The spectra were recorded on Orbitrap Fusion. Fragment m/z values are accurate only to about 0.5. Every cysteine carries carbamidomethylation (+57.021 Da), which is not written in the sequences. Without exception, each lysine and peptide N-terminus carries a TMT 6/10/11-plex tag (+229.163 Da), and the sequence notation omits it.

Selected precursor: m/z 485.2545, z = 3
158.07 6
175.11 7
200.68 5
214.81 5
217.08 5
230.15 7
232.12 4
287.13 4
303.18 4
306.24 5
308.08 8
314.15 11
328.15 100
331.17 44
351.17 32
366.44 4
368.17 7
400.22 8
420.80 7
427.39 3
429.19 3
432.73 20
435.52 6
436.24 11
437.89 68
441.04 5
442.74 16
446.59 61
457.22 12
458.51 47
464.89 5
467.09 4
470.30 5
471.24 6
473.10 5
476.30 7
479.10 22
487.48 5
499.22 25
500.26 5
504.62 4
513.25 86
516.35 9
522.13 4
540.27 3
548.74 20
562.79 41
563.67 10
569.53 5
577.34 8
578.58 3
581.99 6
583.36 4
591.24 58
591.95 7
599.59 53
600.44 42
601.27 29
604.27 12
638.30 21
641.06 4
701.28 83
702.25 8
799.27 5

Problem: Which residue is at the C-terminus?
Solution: Arginine, symbol R.

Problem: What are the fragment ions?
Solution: 175.11 y1, 232.12 y2, 799.27 y7, 499.22 b3, 328.15 b4^2+, 479.10 b7^2+, 314.15 y3-17, 200.68 y4-98^2+, 457.22 y5-98, 604.27 y6-98, 429.19 y8-98^2+, 464.89 y9-98^2+, 638.30 b4-17, 591.24 b10-98^2+, 471.24 a3, 331.17 y3 or b1, 351.17 y7-98^2+ or y6^2+, 513.25 b8-98^2+ or y10-98^2+, 500.26 b3 isotope

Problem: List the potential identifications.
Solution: TPARPFGS(+79.97)VGR
Conf.: near certain